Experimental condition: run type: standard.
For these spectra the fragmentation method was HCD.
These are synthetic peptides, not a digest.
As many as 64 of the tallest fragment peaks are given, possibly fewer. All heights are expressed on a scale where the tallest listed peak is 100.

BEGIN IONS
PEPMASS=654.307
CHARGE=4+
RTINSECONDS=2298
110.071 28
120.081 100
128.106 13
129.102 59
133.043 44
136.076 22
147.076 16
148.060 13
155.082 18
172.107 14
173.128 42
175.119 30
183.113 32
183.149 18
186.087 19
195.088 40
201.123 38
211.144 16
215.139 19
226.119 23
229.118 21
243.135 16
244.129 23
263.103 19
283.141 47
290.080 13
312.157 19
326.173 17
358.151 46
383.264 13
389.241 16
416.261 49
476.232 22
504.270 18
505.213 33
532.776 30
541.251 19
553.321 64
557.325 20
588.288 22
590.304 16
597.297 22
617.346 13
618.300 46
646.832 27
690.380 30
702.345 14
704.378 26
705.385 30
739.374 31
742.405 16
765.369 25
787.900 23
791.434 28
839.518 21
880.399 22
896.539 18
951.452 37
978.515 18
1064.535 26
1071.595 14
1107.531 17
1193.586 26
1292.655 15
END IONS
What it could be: {"GHYFLFDC[+57.0215]PGQVELC[+57.0215]THHGALR": 0.99}
PTMs: carbamidomethylation on C8 and carbamidomethylation on C15
Monoisotopic mass: 2613.2005 Da
Explained intensity: 65%
Bonds covered: 17 of 21
Order taken from the database: G1-H2, G10-Q11, G19-L21
Ions assigned: 120.08 is imm(F); 553.32 is y5; 416.26 is y4; 283.14 is int PGQ; 618.30 is b5; 358.15 is b3; 133.04 is imm(C(cam)); 195.09 is b2; 201.12 is int VE-28; 951.45 is y8; 505.21 is b4; 739.37 is y13^2+; 532.78 is y9^2+; 175.12 is y1; 690.38 is y6; 110.07 is imm(H); 791.43 is y7; 646.83 is y11^2+; 1193.59 is y10; 1064.54 is y9; 765.37 is b6; 787.90 is y14^2+; 880.40 is b7; 588.29 is y10-18^2+; 136.08 is imm(Y); 476.23 is y8^2+; 597.30 is y10^2+; 229.12 is int VE; 186.09 is int GQ; 215.14 is int EL-28; 263.10 is int FD; 155.08 is int PG; 243.14 is int EL; 1292.66 is y11; 702.35 is y12-17^2+